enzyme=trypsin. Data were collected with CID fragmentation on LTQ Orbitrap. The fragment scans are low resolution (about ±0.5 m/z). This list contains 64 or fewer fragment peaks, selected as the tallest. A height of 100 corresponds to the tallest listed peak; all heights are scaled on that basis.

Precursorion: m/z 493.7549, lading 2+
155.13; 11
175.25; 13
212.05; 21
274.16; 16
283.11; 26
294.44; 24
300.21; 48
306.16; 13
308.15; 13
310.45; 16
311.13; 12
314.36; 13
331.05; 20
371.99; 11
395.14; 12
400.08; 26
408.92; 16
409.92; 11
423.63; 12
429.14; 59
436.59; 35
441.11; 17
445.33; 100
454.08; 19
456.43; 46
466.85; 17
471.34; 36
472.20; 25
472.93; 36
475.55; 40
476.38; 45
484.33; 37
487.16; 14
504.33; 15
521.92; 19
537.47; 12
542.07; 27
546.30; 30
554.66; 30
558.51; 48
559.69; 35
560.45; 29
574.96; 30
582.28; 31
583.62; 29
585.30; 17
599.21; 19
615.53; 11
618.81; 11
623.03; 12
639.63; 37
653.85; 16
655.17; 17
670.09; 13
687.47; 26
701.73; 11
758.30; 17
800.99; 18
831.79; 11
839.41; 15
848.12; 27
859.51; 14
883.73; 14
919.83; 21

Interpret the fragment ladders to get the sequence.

A neutral mass of 985.495 Da follows from the precursor at m/z 493.7549 with charge 2+.

y ions, from the C-terminus, starting at water plus a proton (19.018):
y1 175.25: +156.23 = R
y2 274.16: +98.91 = V
y4 445.33: +171.17 = maybe G + N; order not shown
y5 558.51: +113.18 = L/I
y6 687.47: +128.96 = E
y7 758.30: +70.83 = A
From the final y ion to the whole peptide (MH+): 228.20 = maybe D + L/I, or E + V, or M + P, or N + N; order not shown

b ladder, starting at 1.007 for a proton, read from the N-terminus:
b? 300.21: +299.20 = maybe L/I + W; order not shown
b? 429.14: +128.93 = E
b? 599.21: +170.07 = maybe A + V, or G + L/I; order not shown
MH+ - H2O - last b ion: 369.28 = a gap, left open

The complement of y 445.33 lies 57.03 from b 599.21: G
The complement of y 274.16 lies 114.14 from b 599.21: N

Result: (228.20 Da)AELGNVR, incomplete where a mass is shown. L is written for L/I.

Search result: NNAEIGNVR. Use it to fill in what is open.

- NN: calculated 228.086, observed 228.20
Total: 985.494 Da calculated, 985.495 Da from the precursor.

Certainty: 0.99
Annotated peaks: 175.25 (y1), 212.05 (b2-NH3), 274.16 (y2), 283.11 (b3-NH3), 300.21 (b3), 429.14 (b4), 445.33 (y4), 484.33 (precursor-H2O++), 558.51 (y5), 599.21 (b6), 687.47 (y6), 758.30 (y7)